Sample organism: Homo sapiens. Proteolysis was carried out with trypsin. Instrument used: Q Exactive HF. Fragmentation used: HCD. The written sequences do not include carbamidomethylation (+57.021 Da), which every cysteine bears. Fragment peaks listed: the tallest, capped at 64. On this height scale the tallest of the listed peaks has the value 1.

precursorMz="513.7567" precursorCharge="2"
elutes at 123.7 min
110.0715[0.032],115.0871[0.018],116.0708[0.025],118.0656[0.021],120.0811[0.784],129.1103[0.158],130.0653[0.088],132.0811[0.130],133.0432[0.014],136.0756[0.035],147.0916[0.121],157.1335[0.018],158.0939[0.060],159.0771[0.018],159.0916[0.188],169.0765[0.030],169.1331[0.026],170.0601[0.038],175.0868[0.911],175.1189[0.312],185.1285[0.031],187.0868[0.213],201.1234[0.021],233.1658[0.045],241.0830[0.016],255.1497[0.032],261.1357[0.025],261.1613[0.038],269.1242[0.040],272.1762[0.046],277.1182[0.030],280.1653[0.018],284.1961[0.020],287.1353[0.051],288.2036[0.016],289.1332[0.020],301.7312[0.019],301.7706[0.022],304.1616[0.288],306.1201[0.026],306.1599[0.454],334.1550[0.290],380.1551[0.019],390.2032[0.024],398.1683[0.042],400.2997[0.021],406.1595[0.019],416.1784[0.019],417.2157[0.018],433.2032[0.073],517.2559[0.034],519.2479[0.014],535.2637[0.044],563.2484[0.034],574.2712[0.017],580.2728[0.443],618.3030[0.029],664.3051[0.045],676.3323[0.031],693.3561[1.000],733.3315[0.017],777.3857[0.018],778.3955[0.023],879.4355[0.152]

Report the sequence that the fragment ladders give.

The precursor, m/z 513.7567 with charge state 2+, has neutral mass 1025.499 Da.

y ions: C-terminus first, starting mass water plus a proton (19.018):
y1 175.1189: +156.1011 = R
y2 304.1616: +129.0427 = E
y3 433.2032: +129.0416 = E
y4 580.2728: +147.0696 = F
y5 693.3561: +113.0833 = L/I
y6 879.4355: +186.0794 = W
Subtracting the last y ion from MH+: 147.07 = F

The peptide FWLFEER is the match, with a theoretical mass of 1025.497 Da. Caveat: nothing in these steps tells L from I.

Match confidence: 0.99
Ion assignments: 120.08 imm. F | 158.09 y1-NH3 | 159.09 imm. W | 175.12 y1 | 233.17 int LF-CO | 261.16 int LF | 277.12 int FE | 287.14 y2-NH3 | 304.16 y2 | 306.16 a2 | 334.16 b2 | 390.20 int LFE | 406.16 int FEE | 416.18 y3-NH3 | 433.20 y3 | 519.25 int LFEE | 563.25 y4-NH3 | 580.27 y4 | 676.33 y5-NH3 | 693.36 y5 | 879.44 y6